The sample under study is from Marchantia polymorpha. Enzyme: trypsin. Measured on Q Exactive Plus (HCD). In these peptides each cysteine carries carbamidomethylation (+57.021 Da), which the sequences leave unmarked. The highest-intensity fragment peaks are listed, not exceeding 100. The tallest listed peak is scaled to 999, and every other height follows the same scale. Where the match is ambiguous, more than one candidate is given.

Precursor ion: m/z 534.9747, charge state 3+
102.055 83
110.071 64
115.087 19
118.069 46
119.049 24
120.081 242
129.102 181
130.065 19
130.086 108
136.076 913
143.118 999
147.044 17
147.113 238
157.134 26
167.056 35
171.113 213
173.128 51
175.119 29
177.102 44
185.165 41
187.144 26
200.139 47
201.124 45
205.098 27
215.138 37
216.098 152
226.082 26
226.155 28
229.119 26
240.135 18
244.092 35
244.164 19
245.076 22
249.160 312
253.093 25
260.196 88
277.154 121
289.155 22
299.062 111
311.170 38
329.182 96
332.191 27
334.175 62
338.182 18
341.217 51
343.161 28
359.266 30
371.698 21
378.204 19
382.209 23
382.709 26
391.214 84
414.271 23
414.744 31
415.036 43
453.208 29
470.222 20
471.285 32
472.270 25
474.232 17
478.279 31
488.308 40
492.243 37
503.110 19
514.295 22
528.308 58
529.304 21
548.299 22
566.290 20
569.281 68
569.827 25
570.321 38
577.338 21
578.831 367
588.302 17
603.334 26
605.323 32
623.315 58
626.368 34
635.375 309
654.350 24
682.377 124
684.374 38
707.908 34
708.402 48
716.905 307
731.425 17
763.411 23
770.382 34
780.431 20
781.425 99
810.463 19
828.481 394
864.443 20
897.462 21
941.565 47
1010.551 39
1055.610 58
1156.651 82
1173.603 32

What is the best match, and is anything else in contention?
- GLYLTNLPKDEVLK	firm

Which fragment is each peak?
102.06 = Imm-E, 129.10 = y1-H2O, 130.09 = y1-NH3, 136.08 = Imm-Y, 143.12 = a2, 147.11 = y1, 171.11 = b2, 187.14 = int(LT-CO), 201.12 = int(EV-CO), 215.14 = int(LT), 216.10 = int(TN), 226.16 = int(PK), 229.12 = int(EV), 245.08 = int(DE), 249.16 = int(LY-CO), 260.20 = y2, 277.15 = int(LY), 311.17 = int(LTN-H2O), 329.18 = int(LTN), 334.18 = b3, 359.27 = y3, 378.20 = int(YLT), 414.74 = y7^2, 470.22 = int(PKDE), 471.29 = y8^2, 488.31 = y4, 492.24 = int(YLTN), 528.31 = y9^2, 529.30 = p-NH3^3, 569.83 = y10-H2O^2, 570.32 = y10-NH3^2, 578.83 = y10^2, 603.33 = y5, 626.37 = y11-H2O^2, 635.38 = y11^2, 682.38 = int(PKDEVL), 716.91 = y12^2, 731.43 = y6, 810.46 = y7-H2O, 828.48 = y7, 941.57 = y8, 1055.61 = y9, 1156.65 = y10

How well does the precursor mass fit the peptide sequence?
m/z calculated: 534.9749. Resulting error: -0.4 ppm.